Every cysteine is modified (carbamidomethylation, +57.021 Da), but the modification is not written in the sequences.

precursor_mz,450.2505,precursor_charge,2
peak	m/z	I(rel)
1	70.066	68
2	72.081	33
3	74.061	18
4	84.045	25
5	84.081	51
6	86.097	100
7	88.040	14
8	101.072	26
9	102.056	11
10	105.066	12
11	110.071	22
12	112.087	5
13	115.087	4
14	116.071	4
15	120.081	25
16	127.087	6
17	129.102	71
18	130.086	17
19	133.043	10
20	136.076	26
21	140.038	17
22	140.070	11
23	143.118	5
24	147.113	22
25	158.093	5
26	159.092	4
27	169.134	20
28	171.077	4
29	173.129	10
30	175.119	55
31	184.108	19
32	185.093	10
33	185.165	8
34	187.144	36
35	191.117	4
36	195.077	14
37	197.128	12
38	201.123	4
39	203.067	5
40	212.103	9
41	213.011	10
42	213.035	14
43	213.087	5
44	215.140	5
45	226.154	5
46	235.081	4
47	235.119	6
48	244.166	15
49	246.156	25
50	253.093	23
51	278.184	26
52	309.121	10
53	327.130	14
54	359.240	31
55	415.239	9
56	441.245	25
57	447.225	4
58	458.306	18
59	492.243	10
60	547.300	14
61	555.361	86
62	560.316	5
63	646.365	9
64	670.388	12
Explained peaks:
y1 +R	175.119
y2 +A	246.156
y3 +I	359.240
y4 +V	458.306
y5 +P	555.361
y5^2	278.184
y6 +D	670.388
y1-17	158.093
b2-18	212.103
b2-17	213.087
b3-18	327.130
a1	101.072
p-18^2	441.245
int(PV-28)	169.134
int(PV)	197.128
imm P	70.066
imm V	72.081
imm T	74.061
imm Q-17	84.045
imm L/I	86.097
imm D	88.040
imm R-17	112.087
First choice: QTDPVIAR
Confidence: firm
Modified residues: none
Error: -0.9 ppm
Share of listed intensity explained: 52%
Backbone bonds with an ion: 6 of 7
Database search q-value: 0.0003
Neutral mass: 898.486 Da
Residues whose order the peaks leave open: Q1-T2

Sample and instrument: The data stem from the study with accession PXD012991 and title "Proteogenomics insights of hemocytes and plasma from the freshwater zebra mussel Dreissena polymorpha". The sample comes from Dreissena polymorpha. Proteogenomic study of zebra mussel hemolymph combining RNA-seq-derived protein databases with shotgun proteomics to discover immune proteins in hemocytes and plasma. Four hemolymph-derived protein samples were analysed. enzyme=trypsin. Data acquired on Q Exactive.